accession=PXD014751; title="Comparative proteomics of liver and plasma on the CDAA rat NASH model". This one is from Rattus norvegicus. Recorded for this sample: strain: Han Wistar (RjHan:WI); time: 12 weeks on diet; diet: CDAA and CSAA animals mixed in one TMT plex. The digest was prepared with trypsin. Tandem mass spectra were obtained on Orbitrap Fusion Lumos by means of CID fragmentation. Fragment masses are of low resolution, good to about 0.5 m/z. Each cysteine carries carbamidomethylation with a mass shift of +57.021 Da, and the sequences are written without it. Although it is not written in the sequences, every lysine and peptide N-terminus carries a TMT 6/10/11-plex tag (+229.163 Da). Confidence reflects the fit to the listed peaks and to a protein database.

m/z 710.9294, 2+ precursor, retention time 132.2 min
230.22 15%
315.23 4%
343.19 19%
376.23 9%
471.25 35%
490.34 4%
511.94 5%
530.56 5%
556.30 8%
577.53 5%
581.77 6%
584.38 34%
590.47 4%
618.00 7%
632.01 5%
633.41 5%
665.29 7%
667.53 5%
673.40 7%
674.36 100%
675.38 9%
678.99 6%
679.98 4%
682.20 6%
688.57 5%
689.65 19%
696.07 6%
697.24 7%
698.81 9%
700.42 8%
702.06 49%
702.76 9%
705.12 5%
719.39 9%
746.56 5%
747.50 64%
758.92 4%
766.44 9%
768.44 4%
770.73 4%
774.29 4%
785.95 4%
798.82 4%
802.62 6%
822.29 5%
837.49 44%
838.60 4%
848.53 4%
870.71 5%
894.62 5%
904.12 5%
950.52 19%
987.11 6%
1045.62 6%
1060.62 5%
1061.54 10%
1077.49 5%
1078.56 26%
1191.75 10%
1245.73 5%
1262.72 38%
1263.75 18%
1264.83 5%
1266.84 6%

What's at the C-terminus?
Lysine, symbol K.

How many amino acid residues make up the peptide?
It contains 8 residues.

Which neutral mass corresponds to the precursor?
1419.844 Da, where the mass equals 2 times (m/z − 1.00728).

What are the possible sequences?
LQLYPSNK
Confidence: 0.99

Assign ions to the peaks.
{"a1": 315.23, "b1": 343.19, "y1": 376.23, "b2": 471.25, "y2": 490.34, "a3": 556.30, "b3": 584.38, "y4": 674.36, "y4 M+1": 675.38, "precursor-H2O(2+)": 702.06, "precursor-NH3(2+)": 702.76, "a4": 719.39, "b4": 747.50, "y5": 837.49, "y5 M+1": 838.60, "y6": 950.52, "b7": 1045.62, "y7-H2O": 1060.62, "y7-NH3": 1061.54, "y7": 1078.56}